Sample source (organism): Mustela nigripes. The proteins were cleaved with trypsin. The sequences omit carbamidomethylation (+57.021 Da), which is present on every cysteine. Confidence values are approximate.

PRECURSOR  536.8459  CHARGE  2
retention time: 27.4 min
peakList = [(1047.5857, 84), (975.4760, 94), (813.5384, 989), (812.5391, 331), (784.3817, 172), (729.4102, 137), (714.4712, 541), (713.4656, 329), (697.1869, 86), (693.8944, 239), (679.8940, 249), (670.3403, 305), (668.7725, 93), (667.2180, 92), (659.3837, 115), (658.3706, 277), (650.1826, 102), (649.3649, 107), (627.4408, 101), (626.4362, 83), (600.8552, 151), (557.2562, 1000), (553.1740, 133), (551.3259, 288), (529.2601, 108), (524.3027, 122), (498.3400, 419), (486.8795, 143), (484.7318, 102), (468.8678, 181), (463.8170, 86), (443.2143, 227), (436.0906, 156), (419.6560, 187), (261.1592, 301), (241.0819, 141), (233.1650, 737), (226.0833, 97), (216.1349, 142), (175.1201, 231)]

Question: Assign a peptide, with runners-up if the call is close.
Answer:
* FIVSKPILR: confident, 99%

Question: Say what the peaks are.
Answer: 175.1201 y1 | 233.1650 a2 | 261.1592 b2 | 498.3400 y4 | 626.4362 y5 | 713.4656 y6 | 812.5391 y7

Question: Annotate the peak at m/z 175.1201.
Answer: m/z 175.1201 is labelled y1, which refers to the last residue (R), charge 1+.

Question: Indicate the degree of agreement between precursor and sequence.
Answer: Calc. m/z 536.8475, error -3.0 ppm.

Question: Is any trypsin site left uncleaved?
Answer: There are none.